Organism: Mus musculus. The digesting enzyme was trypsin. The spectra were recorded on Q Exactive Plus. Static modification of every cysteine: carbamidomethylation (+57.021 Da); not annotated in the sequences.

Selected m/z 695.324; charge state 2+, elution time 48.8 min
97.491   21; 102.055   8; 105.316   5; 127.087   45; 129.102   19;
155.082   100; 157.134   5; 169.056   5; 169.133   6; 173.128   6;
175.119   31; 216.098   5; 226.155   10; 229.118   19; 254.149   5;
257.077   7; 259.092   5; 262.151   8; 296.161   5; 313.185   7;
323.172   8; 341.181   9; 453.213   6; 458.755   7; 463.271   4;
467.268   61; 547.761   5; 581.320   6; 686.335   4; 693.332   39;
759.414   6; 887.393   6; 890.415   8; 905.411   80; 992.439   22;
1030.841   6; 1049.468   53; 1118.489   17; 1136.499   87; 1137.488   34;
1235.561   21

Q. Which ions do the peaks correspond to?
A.
127.09,a2
155.08,b2
175.12,y1
226.16,a3
254.15,b3
262.15,y2
313.19,a4
323.17,b4-H2O
341.18,b4
453.21,y8++
693.33,y6
887.39,y8-H2O
905.41,y8
992.44,y9
1049.47,y10
1118.49,y11-H2O
1136.50,y11
1235.56,y12

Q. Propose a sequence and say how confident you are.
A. GPVSGSPDSMNVSR
Confidence: 0.99

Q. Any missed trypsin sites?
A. No missed cleavages.